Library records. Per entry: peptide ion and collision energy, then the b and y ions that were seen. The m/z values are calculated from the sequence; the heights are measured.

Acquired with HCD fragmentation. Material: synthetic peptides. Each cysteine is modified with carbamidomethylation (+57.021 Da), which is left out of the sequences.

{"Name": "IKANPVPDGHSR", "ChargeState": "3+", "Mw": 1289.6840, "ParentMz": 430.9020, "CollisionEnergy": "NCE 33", "ions": [[668.311, 100, "y6"], [456.231, 57, "y4"], [427.266, 40, "b4"], [334.659, 26, "y6 2+"], [524.319, 17, "b5"], [262.663, 11, "b5 2+"], [571.258, 11, "y5"], [175.119, 8, "y1"], [228.619, 6, "y4 2+"], [262.151, 6, "y2"], [242.186, 5, "b2"], [864.432, 4, "y8"], [399.210, 3, "y3"], [200.109, 2, "y3 2+"], [313.223, 2, "b3"], [589.307, 2, "y11 2+"], [623.388, 2, "b6"], [432.720, 1, "y8 2+"], [767.379, 1, "y7"]]}

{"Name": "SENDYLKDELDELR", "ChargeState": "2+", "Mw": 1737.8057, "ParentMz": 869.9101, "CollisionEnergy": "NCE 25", "ions": [[761.873, 100, "y12 2+"], [889.426, 100, "y7"], [1017.521, 100, "y8"], [417.246, 67, "y3"], [288.203, 33, "y2"], [446.152, 33, "b4"], [1130.605, 33, "y9"]]}

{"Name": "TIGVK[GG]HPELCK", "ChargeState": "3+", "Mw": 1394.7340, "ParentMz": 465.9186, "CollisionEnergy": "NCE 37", "ions": [[646.323, 100, "y5"], [147.113, 64, "y1"], [307.143, 61, "y2"], [215.139, 51, "b2"], [420.228, 28, "y3"], [783.382, 24, "y6"], [513.263, 22, "y7 2+"], [591.308, 21, "y9 2+"], [549.270, 13, "y4"], [1025.520, 12, "y7"], [847.478, 11, "b7"], [323.665, 10, "y5 2+"], [562.798, 10, "y8 2+"]]}

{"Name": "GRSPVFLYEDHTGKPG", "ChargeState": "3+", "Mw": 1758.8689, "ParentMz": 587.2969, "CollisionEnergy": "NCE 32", "ions": [[173.092, 100, "y2"], [644.352, 60, "b6"], [757.436, 42, "b7"], [497.283, 36, "b5"], [794.399, 29, "b14 2+"], [1164.568, 21, "b10"], [1003.448, 16, "y9"], [459.256, 13, "y5"], [651.317, 13, "b11 2+"], [840.385, 13, "y8"], [298.661, 12, "y6 2+"], [596.315, 10, "y6"], [920.499, 10, "b8"], [711.342, 9, "y7"], [379.221, 8, "b7 2+"], [356.175, 7, "y7 2+"], [701.841, 7, "b12 2+"], [301.162, 6, "b3"], [502.228, 6, "y9 2+"], [214.130, 5, "b2"], [1049.542, 5, "b9"], [322.679, 4, "b6 2+"], [358.208, 4, "y4"], [730.352, 4, "b13 2+"], [558.770, 3, "y10 2+"], [1116.532, 3, "y10"], [1301.627, 3, "b11"], [420.696, 2, "y8 2+"]]}

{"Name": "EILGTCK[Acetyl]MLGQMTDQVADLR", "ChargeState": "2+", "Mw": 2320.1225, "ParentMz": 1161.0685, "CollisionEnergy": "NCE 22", "ions": [[1233.589, 100, "y11"], [474.267, 59, "y4"], [983.463, 49, "y17 2+"], [1346.673, 46, "y12"], [288.203, 45, "y2"], [1048.509, 45, "y9"], [1040.005, 42, "y18 2+"], [917.469, 40, "y8"], [975.464, 36, "b8"], [1088.548, 36, "b9"], [175.119, 35, "y1"], [403.230, 34, "y3"], [1477.714, 31, "y13"], [816.421, 29, "y7"], [701.394, 18, "y6"], [844.423, 18, "b7"], [1176.568, 18, "y10"], [1647.819, 11, "y14"], [573.336, 10, "y5"], [1273.628, 10, "b11"], [904.429, 6, "y15 2+"], [954.952, 6, "y16 2+"]]}

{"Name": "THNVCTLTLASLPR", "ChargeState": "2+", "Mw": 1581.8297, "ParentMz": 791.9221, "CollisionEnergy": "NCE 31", "ions": [[239.114, 100, "b2"], [1344.730, 82, "y12"], [1131.619, 66, "y10"], [353.157, 42, "b3"], [1230.688, 39, "y11"], [452.225, 23, "b4"], [757.457, 20, "y7"], [971.588, 20, "y9"], [741.398, 19, "y13 2+"], [543.325, 14, "y5"], [272.172, 12, "y2"], [870.541, 12, "y8"], [175.119, 9, "y1"], [656.409, 8, "y6"], [612.256, 7, "b5"], [385.256, 6, "y3"], [472.288, 4, "y4"], [826.388, 2, "b7"], [1111.556, 2, "b10"]]}

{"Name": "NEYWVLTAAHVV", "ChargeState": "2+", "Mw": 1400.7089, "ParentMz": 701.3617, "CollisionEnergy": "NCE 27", "ions": [[407.156, 100, "b3"], [244.093, 83, "b2"], [710.420, 57, "y7"], [809.488, 56, "y8"], [995.567, 46, "y9"], [597.336, 36, "y6"], [593.235, 28, "b4"], [1158.631, 27, "y10"], [354.214, 18, "y3"], [496.288, 16, "y5"], [425.251, 14, "y4"], [692.304, 8, "b5"], [805.388, 6, "b6"]]}

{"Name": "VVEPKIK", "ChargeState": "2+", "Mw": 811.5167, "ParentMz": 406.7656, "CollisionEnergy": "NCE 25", "ions": [[614.387, 100, "y5"], [199.144, 88, "b2"], [485.345, 88, "y4"], [713.456, 45, "y6"], [147.113, 19, "y1"], [357.231, 16, "y6 2+"], [260.197, 10, "y2"], [388.292, 10, "y3"], [328.187, 9, "b3"], [307.697, 2, "y5 2+"], [666.419, 1, "b6"]]}

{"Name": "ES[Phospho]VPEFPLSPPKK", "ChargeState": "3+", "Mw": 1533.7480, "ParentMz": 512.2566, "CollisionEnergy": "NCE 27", "ions": [[570.327, 100, "y10 2+"], [383.745, 35, "y7 2+"], [766.482, 34, "y7"], [556.345, 32, "y5"], [469.313, 24, "y4"], [669.429, 13, "y6"], [622.212, 8, "b5"], [913.551, 8, "y8"], [457.279, 7, "y8 2+"], [769.280, 7, "b6"], [147.113, 5, "y1"], [235.160, 4, "y4 2+"], [372.261, 4, "y3"], [396.117, 3, "b3"], [619.861, 3, "y11 2+"], [278.676, 2, "y5 2+"], [521.800, 2, "y9 2+"], [297.048, 1, "b2"], [1042.593, 1, "y9"]]}

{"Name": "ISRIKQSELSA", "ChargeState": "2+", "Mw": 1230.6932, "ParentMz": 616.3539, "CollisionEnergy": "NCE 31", "ions": [[528.314, 100, "b9 2+"], [942.537, 55, "b8"], [471.772, 51, "b8 2+"], [571.830, 51, "b10 2+"], [177.087, 41, "y2"], [598.404, 30, "b5"], [726.462, 30, "b6"], [201.123, 22, "b2"], [1055.621, 20, "b9"], [357.224, 19, "b3"], [813.494, 18, "b7"], [290.171, 14, "y3"], [407.251, 9, "b7 2+"], [363.735, 8, "b6 2+"], [559.812, 5, "y10 2+"], [762.399, 4, "y7"], [875.483, 4, "y8"], [634.304, 3, "y6"]]}

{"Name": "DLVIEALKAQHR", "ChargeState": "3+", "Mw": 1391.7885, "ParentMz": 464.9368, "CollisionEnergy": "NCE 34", "ions": [[533.312, 100, "y9 2+"], [229.118, 87, "b2"], [582.846, 79, "y10 2+"], [476.770, 77, "y8 2+"], [175.119, 66, "y1"], [511.274, 63, "y4"], [639.369, 48, "y5"], [412.248, 45, "y7 2+"], [823.490, 21, "y7"], [952.532, 21, "y8"], [328.187, 18, "b3"], [752.453, 18, "y6"], [440.236, 17, "y3"], [320.188, 16, "y5 2+"], [376.730, 14, "y6 2+"], [312.178, 12, "y2"], [754.435, 3, "b7"], [570.313, 2, "b5"]]}

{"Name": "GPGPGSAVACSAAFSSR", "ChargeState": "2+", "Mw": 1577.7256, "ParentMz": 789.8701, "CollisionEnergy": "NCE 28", "ions": [[956.425, 100, "y9"], [684.322, 85, "y14 2+"], [1055.494, 63, "y10"], [885.388, 43, "y8"], [1126.531, 42, "y11"], [712.833, 40, "y15 2+"], [761.359, 32, "y16 2+"], [623.315, 24, "b8"], [1424.659, 23, "y15"], [725.358, 22, "y7"], [1213.563, 21, "y12"], [366.177, 18, "b5"], [349.183, 16, "y3"], [496.251, 16, "y4"], [524.246, 14, "b7"], [567.289, 14, "y5"], [155.081, 13, "b2"], [1270.584, 12, "y13"], [309.156, 10, "b4"], [694.352, 10, "b9"], [453.209, 9, "b6"], [638.326, 9, "y6"], [212.103, 8, "b3"], [1367.637, 5, "y14"], [175.119, 4, "y1"], [262.151, 4, "y2"], [854.383, 4, "b10"], [1083.489, 4, "b13"], [1230.557, 3, "b14"], [941.415, 2, "b11"], [1012.452, 2, "b12"]]}

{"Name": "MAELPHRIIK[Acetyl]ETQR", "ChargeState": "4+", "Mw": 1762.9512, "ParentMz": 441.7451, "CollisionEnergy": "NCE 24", "ions": [[544.978, 100, "y13 3+"], [660.381, 77, "y10 2+"], [440.590, 33, "y10 3+"], [478.284, 14, "y11 3+"], [716.923, 13, "y11 2+"], [521.298, 10, "y12 3+"], [611.854, 10, "y9 2+"], [543.325, 6, "y8 2+"], [404.225, 5, "y3"], [533.268, 5, "y4"], [203.085, 3, "b2"], [408.239, 3, "y9 3+"], [703.373, 3, "y5"], [175.119, 2, "y1"], [303.178, 2, "y2"], [411.238, 2, "b10 3+"], [781.444, 2, "y12 2+"]]}

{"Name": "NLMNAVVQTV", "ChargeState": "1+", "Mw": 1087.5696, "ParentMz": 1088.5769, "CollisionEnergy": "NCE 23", "ions": [[643.323, 100, "b6"], [742.392, 78, "b7"], [971.498, 60, "b9"], [544.255, 42, "b5"], [870.450, 40, "b8"], [730.409, 14, "y7"], [228.134, 8, "b2"], [347.193, 6, "y3"], [473.218, 6, "b4"]]}